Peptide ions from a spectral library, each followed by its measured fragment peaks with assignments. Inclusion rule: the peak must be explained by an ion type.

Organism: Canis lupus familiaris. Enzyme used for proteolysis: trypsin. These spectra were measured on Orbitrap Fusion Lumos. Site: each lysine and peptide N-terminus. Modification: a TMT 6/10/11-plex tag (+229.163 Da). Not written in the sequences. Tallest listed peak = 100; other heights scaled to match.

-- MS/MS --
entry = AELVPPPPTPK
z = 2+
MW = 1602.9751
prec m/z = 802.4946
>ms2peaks
(167.117 3) [int. PP-CO]
(195.112 5) [int. PP]
(230.170 36) [intact tag]
(301.207 9) [b1+]
(376.276 17) [y1+]
(384.745 19) [y5++]
(402.254 10) [a2+]
(430.250 69) [b2+]
(433.272 10) [y6++]
(473.329 57) [y2+]
(481.797 14) [y7++]
(490.268 4) [int. PPPPT]
(515.339 23) [a3+]
(543.335 100) [b3+]
(574.376 7) [y3+]
(614.408 18) [a4+]
(642.404 76) [b4+]
(643.884 4) [y10-NH3++]
(671.431 20) [y4+]
(739.458 5) [b5+]
(768.483 89) [y5+]
(865.537 38) [y6+]
(962.590 53) [y7+]
Probability correct: 0.99